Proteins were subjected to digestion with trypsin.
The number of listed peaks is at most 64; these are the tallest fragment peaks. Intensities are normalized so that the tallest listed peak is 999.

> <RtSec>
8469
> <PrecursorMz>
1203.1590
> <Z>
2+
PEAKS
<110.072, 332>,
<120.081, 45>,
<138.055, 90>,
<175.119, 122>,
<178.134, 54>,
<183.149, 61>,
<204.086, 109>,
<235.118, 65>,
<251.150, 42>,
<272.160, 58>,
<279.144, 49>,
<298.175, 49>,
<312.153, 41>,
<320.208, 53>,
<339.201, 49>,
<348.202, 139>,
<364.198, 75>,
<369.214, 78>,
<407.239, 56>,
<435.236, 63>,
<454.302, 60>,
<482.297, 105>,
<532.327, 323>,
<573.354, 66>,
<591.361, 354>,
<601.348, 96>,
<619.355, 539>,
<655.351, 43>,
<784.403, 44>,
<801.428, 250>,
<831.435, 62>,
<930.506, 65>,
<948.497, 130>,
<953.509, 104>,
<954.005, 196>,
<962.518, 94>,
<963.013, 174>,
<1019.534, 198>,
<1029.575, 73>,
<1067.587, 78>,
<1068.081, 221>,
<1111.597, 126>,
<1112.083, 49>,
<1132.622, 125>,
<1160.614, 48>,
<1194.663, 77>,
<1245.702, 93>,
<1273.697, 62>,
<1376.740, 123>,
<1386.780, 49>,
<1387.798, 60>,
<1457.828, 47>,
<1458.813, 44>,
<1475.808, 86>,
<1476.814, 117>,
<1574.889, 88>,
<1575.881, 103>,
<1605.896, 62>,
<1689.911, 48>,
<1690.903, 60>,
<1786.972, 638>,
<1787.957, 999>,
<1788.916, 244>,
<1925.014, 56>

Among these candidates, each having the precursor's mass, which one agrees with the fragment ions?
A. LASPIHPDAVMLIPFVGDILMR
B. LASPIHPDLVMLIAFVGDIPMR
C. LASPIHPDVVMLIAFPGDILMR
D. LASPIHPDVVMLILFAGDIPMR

Answer: C (LASPIHPDVVMLIAFPGDILMR). The b and y ion matches total 12 for A, 11 for B, 25 for C and 21 for D.

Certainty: firm, 99%
What each peak is:
175.119	y1
532.327	y4
801.428	y7
948.497	y8
1019.534	y9
1132.622	y10
1245.702	y11
1376.740	y12
1475.808	y13
1574.889	y14
1689.911	y15
1786.972	y16
962.518	y17^2+
1067.587	y19^2+
272.160	b3
369.214	b4
482.297	b5
619.355	b6
831.435	b8
930.506	b9
1029.575	b10
1160.614	b11
1273.697	b12
1386.780	b13
1457.828	b14
784.403	y7-NH3
953.509	y17-H2O^2+
954.005	y17-NH3^2+
601.348	b6-H2O
454.302	a5
591.361	a6
235.118	internal HP
251.150	internal IH
298.175	internal SPI
312.153	internal PDV
348.202	internal PIH
435.236	internal SPIH
655.351	internal PDVVML
110.072	immonium H
120.081	immonium F
963.013	y17^2+ M+1
1476.814	y13 M+1
1575.881	y14 M+1
1690.903	y15 M+1